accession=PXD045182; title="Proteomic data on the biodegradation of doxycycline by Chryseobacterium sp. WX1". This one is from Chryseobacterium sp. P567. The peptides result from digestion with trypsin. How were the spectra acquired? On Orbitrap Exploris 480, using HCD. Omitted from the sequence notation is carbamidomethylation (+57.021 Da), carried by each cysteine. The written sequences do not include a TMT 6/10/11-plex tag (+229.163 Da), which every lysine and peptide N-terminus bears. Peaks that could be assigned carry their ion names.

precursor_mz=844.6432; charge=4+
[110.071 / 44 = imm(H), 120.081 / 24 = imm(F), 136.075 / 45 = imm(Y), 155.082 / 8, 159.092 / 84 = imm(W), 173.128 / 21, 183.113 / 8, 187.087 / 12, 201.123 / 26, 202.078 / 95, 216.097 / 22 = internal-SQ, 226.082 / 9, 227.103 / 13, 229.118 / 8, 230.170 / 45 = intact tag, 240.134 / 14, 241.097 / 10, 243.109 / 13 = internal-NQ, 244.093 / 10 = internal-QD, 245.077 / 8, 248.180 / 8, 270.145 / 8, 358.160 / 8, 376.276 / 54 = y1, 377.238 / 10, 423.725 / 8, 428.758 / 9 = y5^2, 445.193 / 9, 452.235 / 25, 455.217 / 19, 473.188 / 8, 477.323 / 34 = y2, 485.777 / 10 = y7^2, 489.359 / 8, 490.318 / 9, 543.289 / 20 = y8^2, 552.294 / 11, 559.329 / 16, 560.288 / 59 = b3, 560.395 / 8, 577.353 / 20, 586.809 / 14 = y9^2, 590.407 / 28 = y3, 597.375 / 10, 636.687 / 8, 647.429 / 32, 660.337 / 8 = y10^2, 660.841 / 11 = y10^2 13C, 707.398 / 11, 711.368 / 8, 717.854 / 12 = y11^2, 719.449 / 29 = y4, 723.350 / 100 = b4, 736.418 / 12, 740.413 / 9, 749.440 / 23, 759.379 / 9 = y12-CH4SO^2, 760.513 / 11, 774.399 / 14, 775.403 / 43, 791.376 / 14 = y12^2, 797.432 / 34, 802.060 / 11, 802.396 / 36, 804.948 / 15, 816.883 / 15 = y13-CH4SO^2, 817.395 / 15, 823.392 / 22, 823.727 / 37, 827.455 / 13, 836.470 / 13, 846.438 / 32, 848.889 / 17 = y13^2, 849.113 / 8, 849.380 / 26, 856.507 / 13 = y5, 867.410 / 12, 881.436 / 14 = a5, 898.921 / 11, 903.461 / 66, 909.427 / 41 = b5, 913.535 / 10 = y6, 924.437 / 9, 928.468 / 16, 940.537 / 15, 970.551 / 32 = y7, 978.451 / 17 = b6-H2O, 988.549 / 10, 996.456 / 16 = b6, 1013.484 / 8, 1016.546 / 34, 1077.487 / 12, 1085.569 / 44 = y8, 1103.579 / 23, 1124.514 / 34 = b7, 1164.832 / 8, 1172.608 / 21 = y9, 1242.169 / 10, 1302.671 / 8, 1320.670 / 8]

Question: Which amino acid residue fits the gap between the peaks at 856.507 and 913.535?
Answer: The separation is 57.028, consistent with glycine (G) at residue mass 57.021.

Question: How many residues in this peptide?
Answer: The peptide has 25 residues.

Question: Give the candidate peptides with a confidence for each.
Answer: SQDYWSQVNQDVDM[Oxidation]DFSDGGHELTK
Certainty: 99%

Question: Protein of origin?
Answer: TetR/AcrR family transcriptional regulator (EU348_21140, A0A411DT59, Chryseobacterium indologenes), residues 69 to 93.